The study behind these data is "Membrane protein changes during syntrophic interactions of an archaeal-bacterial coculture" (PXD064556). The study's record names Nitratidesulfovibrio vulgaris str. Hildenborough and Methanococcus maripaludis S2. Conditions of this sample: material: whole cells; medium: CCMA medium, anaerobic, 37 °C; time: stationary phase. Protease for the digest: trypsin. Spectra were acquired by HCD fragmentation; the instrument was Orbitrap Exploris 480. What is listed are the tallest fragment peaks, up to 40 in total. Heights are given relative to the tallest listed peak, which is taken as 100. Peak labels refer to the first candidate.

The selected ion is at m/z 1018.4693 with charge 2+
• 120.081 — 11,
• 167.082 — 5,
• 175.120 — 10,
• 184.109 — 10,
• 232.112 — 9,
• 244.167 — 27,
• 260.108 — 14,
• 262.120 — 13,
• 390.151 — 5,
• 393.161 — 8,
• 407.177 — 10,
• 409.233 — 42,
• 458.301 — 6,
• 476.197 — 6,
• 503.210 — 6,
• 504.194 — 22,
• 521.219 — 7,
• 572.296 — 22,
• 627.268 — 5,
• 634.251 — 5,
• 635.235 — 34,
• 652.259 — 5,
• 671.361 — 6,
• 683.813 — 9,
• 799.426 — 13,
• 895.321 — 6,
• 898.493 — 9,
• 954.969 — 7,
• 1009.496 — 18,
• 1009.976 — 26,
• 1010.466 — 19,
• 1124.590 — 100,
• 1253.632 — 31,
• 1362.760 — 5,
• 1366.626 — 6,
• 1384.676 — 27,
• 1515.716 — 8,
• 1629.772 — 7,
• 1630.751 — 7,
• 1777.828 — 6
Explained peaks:
1124.590 → y9
409.233 → y3
635.235 → b5-NH3
1253.632 → y10
1384.676 → y11
572.296 → y4
504.194 → b4-NH3
260.108 → b2
799.426 → y6
262.120 → int. FN
120.081 → imm(F)
175.120 → y1
407.177 → b3
898.493 → y7
232.112 → a2
393.161 → int. MFN
1515.716 → y12
521.219 → b4
1629.772 → y13
895.321 → b7-NH3
671.361 → y5
503.210 → b4-H2O
390.151 → b3-NH3
652.259 → b5
634.251 → b5-H2O
Matches:
#1 QMFNMMEPEVQVYPHR | 0.99
Theoretical neutral mass: 2034.9114 Da
Mass error: +6.2 ppm
Explained intensity: 72%
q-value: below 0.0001
Observed mass: 2034.924 Da
Order taken from the database: Q1-M2, P8-E9, P14-H15